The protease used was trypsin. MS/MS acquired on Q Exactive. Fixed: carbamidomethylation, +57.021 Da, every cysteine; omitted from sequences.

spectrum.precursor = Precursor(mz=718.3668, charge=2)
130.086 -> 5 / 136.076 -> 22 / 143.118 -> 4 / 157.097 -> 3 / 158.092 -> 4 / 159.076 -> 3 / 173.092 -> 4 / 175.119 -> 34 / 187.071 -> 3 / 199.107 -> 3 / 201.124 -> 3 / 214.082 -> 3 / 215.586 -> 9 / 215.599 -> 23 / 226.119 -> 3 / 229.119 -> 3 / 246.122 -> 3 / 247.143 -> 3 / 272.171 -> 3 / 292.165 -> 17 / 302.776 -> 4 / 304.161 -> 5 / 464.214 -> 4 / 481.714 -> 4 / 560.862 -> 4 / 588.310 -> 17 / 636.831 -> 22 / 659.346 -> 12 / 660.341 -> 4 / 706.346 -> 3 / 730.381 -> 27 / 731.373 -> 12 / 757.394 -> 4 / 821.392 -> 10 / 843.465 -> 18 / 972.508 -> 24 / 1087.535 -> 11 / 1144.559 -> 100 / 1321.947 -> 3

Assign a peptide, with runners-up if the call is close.
YKGDQ[Deamidated]LAAGQVER (0.99)

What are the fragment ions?
  136.076 imm(Y)
  158.092 y(1)-NH3
  175.119 y(1)
  201.124 VE-CO internal
  229.119 VE internal
  292.165 b(2)
  304.161 y(2)
  464.214 b(4)
  588.310 y(5)
  636.831 y(12)++
  659.346 y(6)
  706.346 b(6)
  730.381 y(7)
  843.465 y(8)
  972.508 y(9)
  1087.535 y(10)
  1144.559 y(11)